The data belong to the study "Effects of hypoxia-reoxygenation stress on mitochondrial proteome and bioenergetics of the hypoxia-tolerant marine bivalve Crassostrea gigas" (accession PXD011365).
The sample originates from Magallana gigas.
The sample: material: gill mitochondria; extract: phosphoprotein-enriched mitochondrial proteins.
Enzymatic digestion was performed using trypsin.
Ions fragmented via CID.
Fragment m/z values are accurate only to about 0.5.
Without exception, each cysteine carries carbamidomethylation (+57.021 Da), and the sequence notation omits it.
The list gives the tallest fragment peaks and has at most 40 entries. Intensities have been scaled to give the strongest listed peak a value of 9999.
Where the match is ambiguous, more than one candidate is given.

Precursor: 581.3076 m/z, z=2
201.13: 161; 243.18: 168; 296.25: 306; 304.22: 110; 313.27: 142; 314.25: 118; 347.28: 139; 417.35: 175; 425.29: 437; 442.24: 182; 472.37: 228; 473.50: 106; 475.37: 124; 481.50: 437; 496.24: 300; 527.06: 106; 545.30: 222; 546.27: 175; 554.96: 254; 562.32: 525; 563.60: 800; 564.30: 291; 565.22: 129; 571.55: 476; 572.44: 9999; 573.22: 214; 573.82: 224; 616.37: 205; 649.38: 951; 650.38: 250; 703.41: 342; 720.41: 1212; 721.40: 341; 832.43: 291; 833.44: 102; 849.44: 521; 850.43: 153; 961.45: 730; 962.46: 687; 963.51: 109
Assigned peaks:
- y3, 347.28
- y5, 562.32
- y6, 649.38
- y7, 720.41
- y8, 849.44
- y5-NH3, 545.30
- y7-NH3, 703.41
- y8-NH3, 832.43
- b3-NH3, 296.25
- b5-NH3, 496.24
- parent-H2O++, 572.44
- y6 isotope, 650.38
- y7 isotope, 721.40
- y8-NH3 isotope, 833.44
- y8 isotope, 850.43
Best hit: QALEASSQSLK (0.99)
Mods: none
Chemical formula: C48H84N14O19
Calculated mass: 1160.6037 Da
Precursor mass error: -2.6 ppm
Backbone bonds with an ion: 5 of 10
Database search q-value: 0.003
Order not fixed by the main ion series: Q1-L3, S7-Q8, S9-K11